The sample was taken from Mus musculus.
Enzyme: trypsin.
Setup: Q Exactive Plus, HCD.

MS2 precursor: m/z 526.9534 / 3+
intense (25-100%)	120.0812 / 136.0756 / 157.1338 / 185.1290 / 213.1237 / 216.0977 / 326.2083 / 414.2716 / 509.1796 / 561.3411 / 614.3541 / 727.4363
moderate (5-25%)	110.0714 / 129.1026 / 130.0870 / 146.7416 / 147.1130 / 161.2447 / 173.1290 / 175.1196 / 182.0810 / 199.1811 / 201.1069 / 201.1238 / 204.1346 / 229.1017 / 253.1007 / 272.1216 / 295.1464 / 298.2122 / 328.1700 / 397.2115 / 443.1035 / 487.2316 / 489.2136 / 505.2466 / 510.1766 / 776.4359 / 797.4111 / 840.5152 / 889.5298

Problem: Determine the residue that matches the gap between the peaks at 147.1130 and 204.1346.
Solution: The peaks are 57.0216 apart, matching glycine (G) with residue mass 57.0215.

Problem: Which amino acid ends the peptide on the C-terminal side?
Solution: Lysine, symbol K.

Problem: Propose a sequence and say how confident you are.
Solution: TNPMVFLSQFPLGK, very strong

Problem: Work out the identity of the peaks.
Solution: imm(F) = 120.0812, y1-H2O = 129.1026, y1-NH3 = 130.0870, y1 = 147.1130, y2 = 204.1346, b2 = 216.0977, PMV internal = 328.1700, y4 = 414.2716, y5 = 561.3411, y7 = 776.4359